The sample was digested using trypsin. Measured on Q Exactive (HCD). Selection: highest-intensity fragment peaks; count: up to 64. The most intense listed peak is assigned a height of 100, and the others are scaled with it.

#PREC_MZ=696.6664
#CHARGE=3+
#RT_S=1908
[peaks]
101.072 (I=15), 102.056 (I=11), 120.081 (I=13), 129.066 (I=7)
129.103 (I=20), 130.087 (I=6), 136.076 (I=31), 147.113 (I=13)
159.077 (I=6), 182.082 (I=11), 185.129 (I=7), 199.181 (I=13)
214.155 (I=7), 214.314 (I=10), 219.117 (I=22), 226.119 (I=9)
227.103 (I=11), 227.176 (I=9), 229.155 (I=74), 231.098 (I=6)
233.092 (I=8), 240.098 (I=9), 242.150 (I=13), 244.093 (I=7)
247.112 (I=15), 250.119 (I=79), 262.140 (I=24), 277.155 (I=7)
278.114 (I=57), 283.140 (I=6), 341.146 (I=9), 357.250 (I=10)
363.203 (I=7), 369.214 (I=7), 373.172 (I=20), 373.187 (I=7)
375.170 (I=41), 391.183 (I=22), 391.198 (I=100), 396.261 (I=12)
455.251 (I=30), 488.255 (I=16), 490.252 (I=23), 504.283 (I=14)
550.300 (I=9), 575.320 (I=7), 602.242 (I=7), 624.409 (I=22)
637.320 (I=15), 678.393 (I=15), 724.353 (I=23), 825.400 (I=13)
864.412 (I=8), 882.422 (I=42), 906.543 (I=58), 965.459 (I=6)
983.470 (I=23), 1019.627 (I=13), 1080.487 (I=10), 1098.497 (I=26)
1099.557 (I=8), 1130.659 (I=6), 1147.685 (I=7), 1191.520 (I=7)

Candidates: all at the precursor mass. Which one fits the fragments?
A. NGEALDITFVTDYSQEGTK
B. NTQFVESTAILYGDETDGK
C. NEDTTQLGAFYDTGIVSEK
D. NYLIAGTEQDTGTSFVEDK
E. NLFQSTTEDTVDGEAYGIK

(D)
A count of matched b and y ions gives 1 for A, 1 for B, 2 for C, 14 for D and 1 for E.

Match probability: 99%
Peak labels: 101.072 Imm-Q, 102.056 Imm-E, 120.081 Imm-F, 129.066 int. AG, 129.103 y(1)-18, 130.087 y(1)-17, 136.076 Imm-Y, 147.113 y(1), 159.077 int. GT, 185.129 int. IA, 199.181 int. LI-28, 227.176 int. LI, 231.098 int. TE, 242.150 int. IAG, 244.093 int. QD, 250.119 a(2), 262.140 y(2), 277.155 int. YL, 278.114 b(2), 363.203 a(3), 373.172 y(3)-18, 373.187 b(3)-18, 391.183 y(3), 391.198 b(3), 490.252 y(4), 504.283 b(4), 575.320 b(5), 637.320 y(5), 724.353 y(6), 825.400 y(7), 864.412 y(8)-18, 882.422 y(8), 965.459 y(9)-18, 983.470 y(9), 1080.487 y(10)-18, 1098.497 y(10)